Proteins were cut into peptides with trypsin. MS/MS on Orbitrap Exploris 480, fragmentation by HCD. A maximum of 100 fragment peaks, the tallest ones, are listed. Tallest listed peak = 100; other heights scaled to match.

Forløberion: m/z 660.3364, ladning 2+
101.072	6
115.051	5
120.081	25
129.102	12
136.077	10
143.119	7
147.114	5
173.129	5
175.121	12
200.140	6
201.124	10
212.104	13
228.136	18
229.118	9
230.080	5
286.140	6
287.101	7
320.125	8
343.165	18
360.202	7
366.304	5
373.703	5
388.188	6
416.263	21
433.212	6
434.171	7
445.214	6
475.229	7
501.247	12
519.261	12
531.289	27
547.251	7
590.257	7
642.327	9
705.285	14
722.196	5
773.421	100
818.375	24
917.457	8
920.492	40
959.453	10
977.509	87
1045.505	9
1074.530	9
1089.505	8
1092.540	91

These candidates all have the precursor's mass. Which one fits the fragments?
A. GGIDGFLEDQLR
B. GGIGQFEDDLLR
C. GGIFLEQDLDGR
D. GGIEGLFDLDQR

Chosen: A (GGIDGFLEDQLR). Matches (b and y ions) = 11 for A, 4 for B, 4 for C and 5 for D.

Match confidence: 99%
Annotated peaks: 175.121: y1, 416.263: y3, 531.289: y4, 773.421: y6, 920.492: y7, 977.509: y8, 1092.540: y9, 115.051: b2, 228.136: b3, 343.165: b4, 547.251: b6, 1074.530: y9-18, 642.327: b7-18, 200.140: a3, 519.261: a6, 201.124: internal ID-28, 229.118: internal ID, 286.140: internal GID, 320.125: internal DGF, 433.212: internal IDGF, 101.072: imm(Q), 120.081: imm(F)